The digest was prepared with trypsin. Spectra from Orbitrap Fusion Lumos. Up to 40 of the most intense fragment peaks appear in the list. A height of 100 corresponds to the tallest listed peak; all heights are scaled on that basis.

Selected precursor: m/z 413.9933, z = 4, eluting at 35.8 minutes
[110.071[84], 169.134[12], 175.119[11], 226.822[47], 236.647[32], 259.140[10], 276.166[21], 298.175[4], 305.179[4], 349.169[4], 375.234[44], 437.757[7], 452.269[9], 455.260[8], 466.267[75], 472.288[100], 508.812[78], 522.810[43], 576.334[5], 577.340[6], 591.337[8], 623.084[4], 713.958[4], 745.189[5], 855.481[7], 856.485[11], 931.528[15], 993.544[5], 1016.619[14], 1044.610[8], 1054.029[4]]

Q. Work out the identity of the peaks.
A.
- y4, 472.288
- immonium H, 110.071
- b6^2, 466.267
- y3, 375.234
- b7^2, 522.810
- y4^2, 236.647
- y2, 276.166
- b6, 931.528
- a7, 1016.619
- y1, 175.119
- y2-17, 259.140
- b8^2, 591.337
- y4-17, 455.260
- b7, 1044.610
- b5^2, 437.757
- int PVT, 298.175
- y5^2, 305.179

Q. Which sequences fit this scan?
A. (+304.21)-RIENGGLHPVTR
Estimated probability: 0.99

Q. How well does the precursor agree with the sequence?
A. By calculation the m/z is 413.9933, which means an error of -0.1 ppm.